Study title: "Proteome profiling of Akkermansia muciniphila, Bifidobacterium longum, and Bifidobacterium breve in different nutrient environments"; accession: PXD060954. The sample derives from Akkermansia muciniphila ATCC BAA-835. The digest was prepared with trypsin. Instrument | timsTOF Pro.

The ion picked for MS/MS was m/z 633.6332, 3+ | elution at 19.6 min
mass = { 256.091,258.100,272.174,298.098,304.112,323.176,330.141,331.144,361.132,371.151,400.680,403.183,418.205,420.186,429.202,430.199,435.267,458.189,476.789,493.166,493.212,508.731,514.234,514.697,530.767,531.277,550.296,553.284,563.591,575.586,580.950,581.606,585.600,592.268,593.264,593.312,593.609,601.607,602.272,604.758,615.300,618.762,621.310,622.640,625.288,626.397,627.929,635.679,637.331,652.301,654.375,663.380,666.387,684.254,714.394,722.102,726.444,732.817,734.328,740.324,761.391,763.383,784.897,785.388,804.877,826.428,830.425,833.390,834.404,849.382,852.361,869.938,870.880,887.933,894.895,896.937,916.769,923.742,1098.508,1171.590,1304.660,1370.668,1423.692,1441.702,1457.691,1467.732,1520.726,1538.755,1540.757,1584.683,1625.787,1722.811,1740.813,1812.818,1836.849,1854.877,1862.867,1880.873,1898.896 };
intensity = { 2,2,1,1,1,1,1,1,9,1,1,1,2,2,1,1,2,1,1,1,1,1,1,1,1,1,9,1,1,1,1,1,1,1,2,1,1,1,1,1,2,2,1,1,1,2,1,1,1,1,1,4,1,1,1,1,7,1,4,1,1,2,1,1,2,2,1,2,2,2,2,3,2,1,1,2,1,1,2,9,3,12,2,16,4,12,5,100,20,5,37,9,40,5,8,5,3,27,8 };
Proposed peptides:
- GTDSPAGDRTDYLDFLR	0.99
Precursor error: -1.5 ppm
Matched intensity: 55%
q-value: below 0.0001
Taxon: Akkermansia muciniphila
Residues the ladder does not order: G1-T2, G7-Y12, F15-R17
Fragment ions:
  435.267 y3
  550.296 y4
  663.380 y5
  1370.668 y11
  1441.702 y12
  1538.755 y13
  1625.787 y14
  1740.813 y15
  361.132 b4
  458.189 b5
  618.762 b12++
  732.817 b14++
  1423.692 y12-H2O
  1520.726 y13-H2O
  804.877 y14-NH3++
  1722.811 y15-H2O
  256.091 b3-H2O
  420.186 b9-H2O++
  304.112 int TDS